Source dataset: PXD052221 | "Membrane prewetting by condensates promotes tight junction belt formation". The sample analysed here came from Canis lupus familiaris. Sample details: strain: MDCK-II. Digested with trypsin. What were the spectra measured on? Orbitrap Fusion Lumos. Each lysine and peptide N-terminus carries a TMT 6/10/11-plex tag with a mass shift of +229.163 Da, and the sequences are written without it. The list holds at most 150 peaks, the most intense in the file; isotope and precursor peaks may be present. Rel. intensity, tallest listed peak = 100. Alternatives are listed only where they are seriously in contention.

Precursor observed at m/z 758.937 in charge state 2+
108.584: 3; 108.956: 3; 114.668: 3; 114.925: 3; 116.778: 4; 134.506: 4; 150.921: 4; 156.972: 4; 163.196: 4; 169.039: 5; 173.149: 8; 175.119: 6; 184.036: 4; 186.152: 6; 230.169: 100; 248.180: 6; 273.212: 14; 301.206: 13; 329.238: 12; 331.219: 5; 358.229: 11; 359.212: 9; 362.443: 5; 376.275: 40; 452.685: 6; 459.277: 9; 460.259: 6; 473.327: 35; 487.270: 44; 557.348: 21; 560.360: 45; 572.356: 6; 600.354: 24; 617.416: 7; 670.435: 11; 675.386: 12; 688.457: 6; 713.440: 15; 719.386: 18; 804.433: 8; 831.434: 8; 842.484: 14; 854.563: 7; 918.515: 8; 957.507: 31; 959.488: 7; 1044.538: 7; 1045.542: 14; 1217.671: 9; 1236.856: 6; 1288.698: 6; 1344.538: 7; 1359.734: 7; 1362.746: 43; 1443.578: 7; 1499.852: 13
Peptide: AGELLEDSPK
Estimated probability: 0.99
Calculated mass: 1515.8550 Da | Explained intensity: 58% | Bonds covered: 9 of 9 | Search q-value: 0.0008 | Precursor neutral mass: 1515.859 Da
Labelled peaks: 230.17 tag ion | 560.36 y3+ | 487.27 b3+ | 376.28 y1+ | 473.33 y2+ | 957.51 b7+ | 600.35 b4+ | 713.44 b5+ | 842.48 b6+ | 273.21 a1+ | 301.21 b1+ | 675.39 y4+ | 358.23 b2+ | 459.28 a3+ | 804.43 y5+ | 1044.54 b8+ | 572.36 a4+